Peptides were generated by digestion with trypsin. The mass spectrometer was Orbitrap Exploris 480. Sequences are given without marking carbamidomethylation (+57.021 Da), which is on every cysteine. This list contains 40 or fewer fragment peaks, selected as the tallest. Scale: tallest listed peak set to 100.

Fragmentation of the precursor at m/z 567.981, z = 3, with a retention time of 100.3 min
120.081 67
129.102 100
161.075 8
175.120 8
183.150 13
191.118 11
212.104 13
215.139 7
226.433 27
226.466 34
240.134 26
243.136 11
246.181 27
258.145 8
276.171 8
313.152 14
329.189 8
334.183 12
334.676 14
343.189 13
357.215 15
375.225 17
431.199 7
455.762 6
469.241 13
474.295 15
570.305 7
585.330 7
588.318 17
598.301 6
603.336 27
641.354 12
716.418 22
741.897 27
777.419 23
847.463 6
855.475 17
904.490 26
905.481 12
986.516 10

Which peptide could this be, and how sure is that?
  FKPNTPIGMLEVEKV	almost certain

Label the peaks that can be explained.
- Imm-F, 120.08
- y2+, 246.18
- y5+, 603.34
- y8+, 904.49
- EK-H2O internal, 240.13
- y6+, 716.42
- y3+, 375.23
- b8+, 855.48
- b5+, 588.32
- y4+, 474.30
- y3-H2O+, 357.22
- b6-NH3++, 334.68
- PNT internal, 313.15
- b6++, 343.19
- PN internal, 212.10
- b6-H2O++, 334.18
- LE internal, 243.14
- b9+, 986.52
- b2+, 276.17
- EK internal, 258.15
- b5-H2O+, 570.31
- GMLE internal, 431.20
- y5-H2O+, 585.33
- LE-CO internal, 215.14
- y7+, 847.46

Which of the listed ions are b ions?
b2, b5, b6, b8 and b9.

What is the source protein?
Cordon-bleu protein-like 1 (COBLL1, Q53SF7), residues 112 to 126.